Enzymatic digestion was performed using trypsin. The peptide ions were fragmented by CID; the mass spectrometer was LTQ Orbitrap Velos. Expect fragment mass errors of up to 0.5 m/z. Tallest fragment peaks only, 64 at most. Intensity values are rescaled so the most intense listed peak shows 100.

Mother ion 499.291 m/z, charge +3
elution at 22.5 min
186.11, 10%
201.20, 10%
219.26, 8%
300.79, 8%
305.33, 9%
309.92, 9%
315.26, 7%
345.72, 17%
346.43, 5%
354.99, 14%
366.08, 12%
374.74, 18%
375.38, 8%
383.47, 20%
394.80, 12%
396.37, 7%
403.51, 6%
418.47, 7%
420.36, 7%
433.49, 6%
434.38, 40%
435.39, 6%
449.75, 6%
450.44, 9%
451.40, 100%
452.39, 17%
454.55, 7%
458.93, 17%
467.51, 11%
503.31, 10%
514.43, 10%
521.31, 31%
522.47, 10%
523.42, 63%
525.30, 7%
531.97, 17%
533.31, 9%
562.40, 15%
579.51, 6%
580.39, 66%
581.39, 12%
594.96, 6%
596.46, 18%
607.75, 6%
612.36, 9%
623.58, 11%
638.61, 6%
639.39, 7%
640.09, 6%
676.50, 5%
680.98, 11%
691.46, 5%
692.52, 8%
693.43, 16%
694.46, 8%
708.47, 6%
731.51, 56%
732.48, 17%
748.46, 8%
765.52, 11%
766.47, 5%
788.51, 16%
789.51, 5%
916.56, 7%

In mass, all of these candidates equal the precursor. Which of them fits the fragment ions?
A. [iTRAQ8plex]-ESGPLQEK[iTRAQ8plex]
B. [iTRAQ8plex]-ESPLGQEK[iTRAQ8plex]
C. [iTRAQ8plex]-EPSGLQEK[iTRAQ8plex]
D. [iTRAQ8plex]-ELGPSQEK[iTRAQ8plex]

Option B: [iTRAQ8plex]-ESPLGQEK[iTRAQ8plex].

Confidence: 0.99
Assigned peaks:
y1: 451.40
y2: 580.39
b7^2: 523.42
b4: 731.51
b1: 434.38
b2: 521.31
y4^2: 383.47
b6^2: 458.93
y1 M+1: 452.39
y7^2: 531.97
b4 M+1: 732.48
b5: 788.51
y2-H2O: 562.40
y3^2: 354.99
y2 M+1: 581.39
b5^2: 394.80
y4: 765.52
b2-H2O: 503.31
b2 M+1: 522.47
b7-H2O^2: 514.43
y4-NH3: 748.46
b6: 916.56
y3: 708.47
b1 M+1: 435.39
b5 M+1: 789.51
y3-NH3: 691.46
y4 M+1: 766.47